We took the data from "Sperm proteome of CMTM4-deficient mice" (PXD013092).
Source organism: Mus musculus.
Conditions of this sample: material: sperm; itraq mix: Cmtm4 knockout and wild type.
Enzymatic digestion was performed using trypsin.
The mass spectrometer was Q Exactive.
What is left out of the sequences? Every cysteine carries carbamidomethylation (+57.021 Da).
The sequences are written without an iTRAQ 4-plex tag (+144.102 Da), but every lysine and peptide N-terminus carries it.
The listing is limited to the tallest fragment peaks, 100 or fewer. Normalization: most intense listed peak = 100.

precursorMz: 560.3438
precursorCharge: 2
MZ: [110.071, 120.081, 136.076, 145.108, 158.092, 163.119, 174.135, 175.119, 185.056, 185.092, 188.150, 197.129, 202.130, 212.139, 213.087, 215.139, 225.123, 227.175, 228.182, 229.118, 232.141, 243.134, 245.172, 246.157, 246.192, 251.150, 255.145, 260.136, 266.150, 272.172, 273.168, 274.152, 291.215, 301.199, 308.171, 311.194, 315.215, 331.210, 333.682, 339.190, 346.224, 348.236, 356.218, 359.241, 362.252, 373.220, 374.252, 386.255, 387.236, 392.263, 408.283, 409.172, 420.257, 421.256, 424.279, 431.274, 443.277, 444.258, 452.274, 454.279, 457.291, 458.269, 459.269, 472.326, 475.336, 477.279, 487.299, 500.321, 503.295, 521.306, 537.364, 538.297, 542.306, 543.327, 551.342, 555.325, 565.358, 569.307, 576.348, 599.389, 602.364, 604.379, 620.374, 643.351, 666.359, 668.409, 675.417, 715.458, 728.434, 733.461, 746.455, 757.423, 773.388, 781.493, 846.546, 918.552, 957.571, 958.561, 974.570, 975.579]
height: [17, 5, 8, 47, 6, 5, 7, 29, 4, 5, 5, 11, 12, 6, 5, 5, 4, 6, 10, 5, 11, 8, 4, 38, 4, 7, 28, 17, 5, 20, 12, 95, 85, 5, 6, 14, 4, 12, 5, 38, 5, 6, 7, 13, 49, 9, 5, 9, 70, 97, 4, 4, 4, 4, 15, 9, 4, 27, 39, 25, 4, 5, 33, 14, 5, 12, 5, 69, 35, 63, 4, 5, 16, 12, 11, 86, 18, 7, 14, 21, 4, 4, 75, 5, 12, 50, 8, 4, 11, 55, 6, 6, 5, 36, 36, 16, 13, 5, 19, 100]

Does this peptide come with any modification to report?
No, there is none to report.

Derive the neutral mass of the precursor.
Neutral mass: 1118.673 Da; formula: (m/z − 1.00728) × 2.

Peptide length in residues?
9 residues long.

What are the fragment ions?
175.119: y1+ +R; 272.172: y2+ +P; 458.269: y4+ +SV; 555.325: y5+ +P; 668.409: y6+ +L; 781.493: y7+ +L; 918.552: y8+ +H; 202.130: b1+ +G; 339.190: b2+ +H; 452.274: b3+ +L; 565.358: b4+ +L; 158.092: y1-NH3+; 255.145: y2-NH3+; 538.297: y5-NH3+; 174.135: a1+; 311.194: a2+; 424.279: a3+; 537.364: a4+; 551.342: prec-H2O++; 110.071: immonium H; 145.108: cleaved tag

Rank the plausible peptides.
GHLLPSVPR [99%]